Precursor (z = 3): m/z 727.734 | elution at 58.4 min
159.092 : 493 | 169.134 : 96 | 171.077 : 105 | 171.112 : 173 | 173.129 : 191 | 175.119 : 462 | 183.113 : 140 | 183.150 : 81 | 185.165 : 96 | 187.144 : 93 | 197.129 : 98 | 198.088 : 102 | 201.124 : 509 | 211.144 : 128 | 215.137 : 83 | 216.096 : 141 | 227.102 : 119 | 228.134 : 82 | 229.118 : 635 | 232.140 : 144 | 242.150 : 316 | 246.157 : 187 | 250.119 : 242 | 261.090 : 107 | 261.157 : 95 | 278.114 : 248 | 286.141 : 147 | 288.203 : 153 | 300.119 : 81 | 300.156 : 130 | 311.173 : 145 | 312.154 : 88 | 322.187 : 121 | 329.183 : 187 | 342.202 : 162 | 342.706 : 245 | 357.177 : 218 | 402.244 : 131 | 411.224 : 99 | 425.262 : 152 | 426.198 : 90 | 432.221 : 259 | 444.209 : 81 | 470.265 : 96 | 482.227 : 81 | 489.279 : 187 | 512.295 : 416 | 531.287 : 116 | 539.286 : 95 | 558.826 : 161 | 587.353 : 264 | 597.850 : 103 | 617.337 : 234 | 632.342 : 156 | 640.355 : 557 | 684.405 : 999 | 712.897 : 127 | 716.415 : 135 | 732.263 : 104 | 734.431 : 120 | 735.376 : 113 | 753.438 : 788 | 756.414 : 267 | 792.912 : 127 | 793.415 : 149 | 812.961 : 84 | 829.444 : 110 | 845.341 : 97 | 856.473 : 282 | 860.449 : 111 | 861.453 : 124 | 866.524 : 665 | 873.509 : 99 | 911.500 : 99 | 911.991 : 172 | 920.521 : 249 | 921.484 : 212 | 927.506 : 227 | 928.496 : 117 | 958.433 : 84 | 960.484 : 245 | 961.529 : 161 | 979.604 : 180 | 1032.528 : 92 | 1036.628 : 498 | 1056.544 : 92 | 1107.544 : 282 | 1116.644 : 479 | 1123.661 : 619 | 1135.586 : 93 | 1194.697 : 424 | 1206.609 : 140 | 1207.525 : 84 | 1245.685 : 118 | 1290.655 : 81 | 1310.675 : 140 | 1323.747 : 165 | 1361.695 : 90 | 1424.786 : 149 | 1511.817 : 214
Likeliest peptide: IDLQSLSTEASGLLLQSHLR
Chance of being right: 99%
Matched intensity: 47%
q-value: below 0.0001
Neutral mass: 2180.180 Da
Ion assignments:
- y6, 753.438
- y7, 866.524
- b2, 229.118
- y10, 1123.661
- y5, 640.355
- a2, 201.124
- y9, 1036.628
- y1, 175.119
- y11, 1194.697
- y4, 512.295
- internal-LQ, 242.150
- y16++, 856.473
- y14++, 756.414
- internal-DLQ, 357.177
- y14, 1511.817
- internal-LQS, 329.183
- y8, 979.604
- internal-GL, 171.112
- y17-NH3++, 911.991
- y12, 1323.747
- b3, 342.202
- y2, 288.203
- y3, 425.262
- y13, 1424.786
- internal-LQS-H2O, 311.173
- internal-QS, 216.096
- y13++, 712.897
- y11++, 597.850
- internal-QS-H2O, 198.088
- y17-H2O++, 911.500
- b4, 470.265
- b5-H2O, 539.286
- y15++, 812.961
- internal-DLQS, 444.209

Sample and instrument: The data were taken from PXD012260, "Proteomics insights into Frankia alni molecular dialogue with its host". The specimen is from Frankia alni ACN14a. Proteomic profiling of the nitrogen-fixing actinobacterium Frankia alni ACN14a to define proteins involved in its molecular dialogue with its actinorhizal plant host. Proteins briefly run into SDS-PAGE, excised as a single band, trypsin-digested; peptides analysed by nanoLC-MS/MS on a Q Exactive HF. Sample conditions: strain: ACN14a. The proteins had been digested by trypsin.